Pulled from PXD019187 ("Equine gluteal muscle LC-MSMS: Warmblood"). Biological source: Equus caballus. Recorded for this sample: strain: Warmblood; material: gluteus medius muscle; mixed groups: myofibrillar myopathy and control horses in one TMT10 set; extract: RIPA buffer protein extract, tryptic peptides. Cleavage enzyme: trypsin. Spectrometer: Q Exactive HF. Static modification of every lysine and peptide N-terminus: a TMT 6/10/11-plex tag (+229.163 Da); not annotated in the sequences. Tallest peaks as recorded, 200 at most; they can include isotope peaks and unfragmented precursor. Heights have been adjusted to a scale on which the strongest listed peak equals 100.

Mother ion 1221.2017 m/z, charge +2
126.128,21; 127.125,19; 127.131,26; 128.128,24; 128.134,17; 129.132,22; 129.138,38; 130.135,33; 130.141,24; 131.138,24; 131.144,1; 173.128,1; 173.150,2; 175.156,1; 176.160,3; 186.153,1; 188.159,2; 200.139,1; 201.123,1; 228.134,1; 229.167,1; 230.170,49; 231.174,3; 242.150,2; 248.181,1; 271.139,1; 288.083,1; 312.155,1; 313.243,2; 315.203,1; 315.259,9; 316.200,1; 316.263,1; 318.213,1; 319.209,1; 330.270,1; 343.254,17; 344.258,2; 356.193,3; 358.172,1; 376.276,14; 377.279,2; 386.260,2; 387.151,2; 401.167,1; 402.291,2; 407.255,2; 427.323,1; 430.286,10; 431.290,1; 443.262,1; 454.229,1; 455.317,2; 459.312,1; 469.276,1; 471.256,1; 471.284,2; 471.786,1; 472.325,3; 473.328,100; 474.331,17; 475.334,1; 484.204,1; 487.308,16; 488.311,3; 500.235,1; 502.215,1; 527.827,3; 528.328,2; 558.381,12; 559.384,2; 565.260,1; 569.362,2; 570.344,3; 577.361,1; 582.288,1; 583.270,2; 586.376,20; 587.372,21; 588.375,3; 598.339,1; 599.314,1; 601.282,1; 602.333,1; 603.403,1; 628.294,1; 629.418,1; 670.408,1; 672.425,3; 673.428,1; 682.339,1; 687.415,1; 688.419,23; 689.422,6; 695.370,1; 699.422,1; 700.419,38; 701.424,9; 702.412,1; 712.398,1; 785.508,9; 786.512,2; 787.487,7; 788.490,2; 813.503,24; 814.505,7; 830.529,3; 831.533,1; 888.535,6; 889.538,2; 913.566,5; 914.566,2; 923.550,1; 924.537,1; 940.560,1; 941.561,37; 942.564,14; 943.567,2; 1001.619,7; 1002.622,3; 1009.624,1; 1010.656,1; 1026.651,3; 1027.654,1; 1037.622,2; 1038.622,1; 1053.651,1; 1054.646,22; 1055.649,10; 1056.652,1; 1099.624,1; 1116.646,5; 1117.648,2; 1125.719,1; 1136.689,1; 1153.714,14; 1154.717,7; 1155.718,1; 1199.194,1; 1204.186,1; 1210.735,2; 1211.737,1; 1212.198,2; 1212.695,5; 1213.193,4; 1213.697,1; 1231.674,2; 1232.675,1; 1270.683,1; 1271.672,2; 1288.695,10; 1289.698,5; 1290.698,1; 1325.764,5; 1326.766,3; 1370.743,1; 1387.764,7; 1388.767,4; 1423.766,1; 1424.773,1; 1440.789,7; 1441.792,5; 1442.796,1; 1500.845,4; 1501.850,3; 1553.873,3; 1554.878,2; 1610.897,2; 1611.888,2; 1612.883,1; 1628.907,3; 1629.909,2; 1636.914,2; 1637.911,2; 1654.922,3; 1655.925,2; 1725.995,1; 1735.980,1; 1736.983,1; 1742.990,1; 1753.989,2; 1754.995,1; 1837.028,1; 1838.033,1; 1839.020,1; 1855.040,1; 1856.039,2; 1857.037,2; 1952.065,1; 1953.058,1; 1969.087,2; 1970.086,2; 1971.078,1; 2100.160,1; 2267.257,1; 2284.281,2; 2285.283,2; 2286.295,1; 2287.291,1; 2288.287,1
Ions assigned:
126.128	reporter
127.125	reporter
127.131	reporter
128.128	reporter
128.134	reporter
129.132	reporter
129.138	reporter
130.135	reporter
130.141	reporter
131.138	reporter
131.144	reporter
230.170	whole tag
231.174	whole tag iso1
386.260	a2+
471.256	int QLTQ
577.361	y9++
700.419	y5+
701.424	y5+ iso1
813.503	y6+
814.505	y6+ iso1
924.537	y7-NH3+
941.561	y7+
942.564	y7+ iso1
943.567	y7+ iso2
1037.622	y8-NH3+
1038.622	y8-NH3+ iso1
1054.646	y8+
1055.649	y8+ iso1
1056.652	y8+ iso2
1136.689	y9-NH3+
1153.714	y9+
1154.717	y9+ iso1
1155.718	y9+ iso2
1212.198	prec-H2O++
2267.257	b18+
Best hit: SPQLTQSVSMVLQLRLQQR
Posterior probability: 90%
Calculated mass: 2440.3787 Da
Precursor mass error: +4.2 ppm
Explained intensity: 47%
Cleavages seen: 6 of 18
From protein: Myocardin related transcription factor B (MRTFB, F6YSC6)
Organism: Equus caballus
Precursor neutral mass: 2440.389 Da
Residues the ladder does not order: S1-M10, R15-Q18